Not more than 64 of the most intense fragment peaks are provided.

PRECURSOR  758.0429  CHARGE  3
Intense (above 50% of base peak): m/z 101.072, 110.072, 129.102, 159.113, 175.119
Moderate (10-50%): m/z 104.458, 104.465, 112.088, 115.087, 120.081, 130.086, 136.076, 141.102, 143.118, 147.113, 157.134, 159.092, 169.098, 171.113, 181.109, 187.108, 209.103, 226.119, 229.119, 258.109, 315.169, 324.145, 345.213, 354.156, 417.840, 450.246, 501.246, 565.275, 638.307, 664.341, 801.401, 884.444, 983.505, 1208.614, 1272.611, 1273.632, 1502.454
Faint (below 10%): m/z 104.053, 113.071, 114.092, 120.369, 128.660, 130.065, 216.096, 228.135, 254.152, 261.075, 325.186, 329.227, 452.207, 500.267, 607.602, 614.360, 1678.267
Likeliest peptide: SVQWHAYKPQVM[Oxidation]HVDFQR, probability 99%
Modified residues: oxidation on M12 | Elemental formula: C103H150N30O27S | Theoretical neutral mass: 2271.1007 Da | Precursor mass error: +2.7 ppm | Bond coverage: 10 of 17 | Organism: Bordetella bronchiseptica | Precursor neutral mass: 2271.107 Da | Stretches of unproven order: S1-V2, A6-K8, P9-M12, F16-Q17
Assignments: 101.072 = imm Q | 104.053 = imm M | 110.072 = imm H | 112.088 = imm R-NH3 | 120.081 = imm F | 136.076 = imm Y | 159.092 = imm W | 159.113 = a2 | 169.098 = b2-H2O | 175.119 = y1 | 181.109 = internal HA-CO | 187.108 = b2 | 209.103 = internal HA | 226.119 = internal PQ | 228.135 = internal VQ | 315.169 = b3 | 324.145 = internal WH | 325.186 = internal PQV | 450.246 = y3 | 452.207 = internal QWH | 501.246 = b4 | 565.275 = y4 | 638.307 = b5 | 664.341 = y5 | 801.401 = y6 | 884.444 = y7-CH4SO | 983.505 = y8-CH4SO | 1208.614 = y10-CH4SO | 1272.611 = y10

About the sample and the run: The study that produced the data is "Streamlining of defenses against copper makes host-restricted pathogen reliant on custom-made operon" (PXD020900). The analysed material came from Bordetella bronchiseptica. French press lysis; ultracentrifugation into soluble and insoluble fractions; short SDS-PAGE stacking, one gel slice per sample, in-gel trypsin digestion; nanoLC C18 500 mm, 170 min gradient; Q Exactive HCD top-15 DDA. Sample conditions: material: cells; medium: Stainer-Scholte medium. The protease used was trypsin. The experiment used Q Exactive as its mass spectrometer.